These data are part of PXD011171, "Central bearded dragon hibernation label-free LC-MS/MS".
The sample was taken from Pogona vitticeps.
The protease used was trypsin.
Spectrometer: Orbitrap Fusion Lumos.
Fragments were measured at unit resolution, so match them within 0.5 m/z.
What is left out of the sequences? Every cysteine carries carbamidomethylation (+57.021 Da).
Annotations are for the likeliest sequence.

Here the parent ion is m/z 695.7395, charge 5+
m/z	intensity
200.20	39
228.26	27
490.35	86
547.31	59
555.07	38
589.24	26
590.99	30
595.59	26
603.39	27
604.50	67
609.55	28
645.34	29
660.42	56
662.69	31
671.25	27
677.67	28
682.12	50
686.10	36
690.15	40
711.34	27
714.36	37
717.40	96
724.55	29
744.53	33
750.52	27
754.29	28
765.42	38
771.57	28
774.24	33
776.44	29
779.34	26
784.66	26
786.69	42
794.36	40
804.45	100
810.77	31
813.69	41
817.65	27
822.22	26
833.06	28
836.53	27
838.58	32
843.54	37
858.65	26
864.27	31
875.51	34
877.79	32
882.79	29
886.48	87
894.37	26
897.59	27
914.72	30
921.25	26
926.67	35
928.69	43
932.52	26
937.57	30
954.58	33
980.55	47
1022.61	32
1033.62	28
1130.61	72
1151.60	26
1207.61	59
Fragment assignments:
- 490.35: y(5)
- 603.39: y(6)
- 660.42: y(7)
- 717.40: y(8)
- 804.45: y(9)
- 932.52: y(10)
- 724.55: y(21) 3+
- 833.06: y(24) 3+
- 875.51: y(25) 3+
- 921.25: y(26) 3+
- 228.26: b(2)
- 714.36: b(6)
- 555.07: b(9) 2+
- 1207.61: b(10)
- 604.50: b(10) 2+
- 838.58: b(15) 2+
- 200.20: a(2)
Top hit: NLSYHVHKEVPGADKYQDFEANQSGGLGGTQK
Match confidence: 0.99
Molecular formula: C151H228N44O51 | Calculated mass: 3473.6600 Da | Bonds covered: 14 of 31 | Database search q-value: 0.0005 | Species: Pogona vitticeps | Measured neutral mass: 3473.661 Da